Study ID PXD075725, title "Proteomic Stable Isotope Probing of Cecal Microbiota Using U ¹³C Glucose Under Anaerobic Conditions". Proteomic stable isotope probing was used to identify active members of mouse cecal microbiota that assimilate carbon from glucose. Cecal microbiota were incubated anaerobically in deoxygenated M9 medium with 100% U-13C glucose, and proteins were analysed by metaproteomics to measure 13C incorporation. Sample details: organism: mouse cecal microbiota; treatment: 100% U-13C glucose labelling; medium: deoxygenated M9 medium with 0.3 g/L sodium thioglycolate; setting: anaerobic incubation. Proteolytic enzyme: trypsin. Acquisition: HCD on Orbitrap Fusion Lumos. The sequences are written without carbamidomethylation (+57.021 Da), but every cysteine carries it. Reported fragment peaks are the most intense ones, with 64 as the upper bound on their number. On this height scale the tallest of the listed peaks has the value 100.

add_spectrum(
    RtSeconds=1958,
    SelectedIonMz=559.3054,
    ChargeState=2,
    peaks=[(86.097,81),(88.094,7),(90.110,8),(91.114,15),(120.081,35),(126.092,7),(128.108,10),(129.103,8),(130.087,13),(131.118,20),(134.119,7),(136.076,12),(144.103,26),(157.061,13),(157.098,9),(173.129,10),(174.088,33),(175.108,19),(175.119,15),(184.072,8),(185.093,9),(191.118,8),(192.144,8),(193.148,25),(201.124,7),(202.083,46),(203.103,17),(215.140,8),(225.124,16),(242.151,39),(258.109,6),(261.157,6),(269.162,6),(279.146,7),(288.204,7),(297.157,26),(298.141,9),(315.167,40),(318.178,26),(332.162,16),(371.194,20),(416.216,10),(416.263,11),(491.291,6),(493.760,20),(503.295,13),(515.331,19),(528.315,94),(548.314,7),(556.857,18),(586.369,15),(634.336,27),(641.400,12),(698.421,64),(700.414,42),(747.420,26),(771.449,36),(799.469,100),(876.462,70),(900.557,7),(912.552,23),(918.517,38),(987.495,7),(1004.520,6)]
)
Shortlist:
1. IQEIMNTLR [99%]
Formula: C47H84N14O15S | Precursor mass error: +0.1 ppm | Explained intensity: 25%
Annotation:
ion	m/z
L/I immonium	86.097
y1	175.119
b2-NH3	225.124
b2	242.151
y2	288.204
b3	371.194
y8-H2O++	493.760
y4	503.295
y5	634.336
y6	747.420
y7	876.462
y8-NH3	987.495
y8	1004.520